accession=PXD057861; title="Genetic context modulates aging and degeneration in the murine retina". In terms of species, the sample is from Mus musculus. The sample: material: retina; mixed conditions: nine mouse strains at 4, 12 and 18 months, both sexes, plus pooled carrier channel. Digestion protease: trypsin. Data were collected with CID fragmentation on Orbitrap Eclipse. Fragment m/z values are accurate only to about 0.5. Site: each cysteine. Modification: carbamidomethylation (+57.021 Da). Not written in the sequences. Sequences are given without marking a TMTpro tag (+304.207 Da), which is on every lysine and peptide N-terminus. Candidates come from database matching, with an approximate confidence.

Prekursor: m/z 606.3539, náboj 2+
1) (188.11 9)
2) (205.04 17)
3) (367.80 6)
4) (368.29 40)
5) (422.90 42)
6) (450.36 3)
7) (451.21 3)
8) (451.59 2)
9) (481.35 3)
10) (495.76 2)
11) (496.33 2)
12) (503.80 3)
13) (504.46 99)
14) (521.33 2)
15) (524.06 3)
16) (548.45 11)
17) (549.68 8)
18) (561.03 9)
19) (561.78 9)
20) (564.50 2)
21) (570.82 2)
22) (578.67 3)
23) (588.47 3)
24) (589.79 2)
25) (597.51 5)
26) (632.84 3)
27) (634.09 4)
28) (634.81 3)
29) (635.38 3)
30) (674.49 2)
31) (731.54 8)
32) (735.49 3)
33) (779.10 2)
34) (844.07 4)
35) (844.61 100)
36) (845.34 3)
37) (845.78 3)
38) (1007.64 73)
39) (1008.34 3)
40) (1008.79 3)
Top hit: VVDLLYW
Confidence in the match: probable, 95%
Calculated monoisotopic mass: 1210.6923 Da | Share of listed intensity explained: 50% | Backbone bonds with an ion: 3 of 6 | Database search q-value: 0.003 | Source protein: Reticulon-4 (Rtn4, Q99P72) | Position in protein: 975-981 | Protein's organism: Mus musculus | Neutral mass: 1210.693 Da | Order taken from the database: V1-L4
Assigned peaks: 188.11 -> y1-17; 205.04 -> y1; 368.29 -> y2; 481.35 -> y3; 597.51 -> p-18^2+; 731.54 -> b4; 844.61 -> b5; 1007.64 -> b6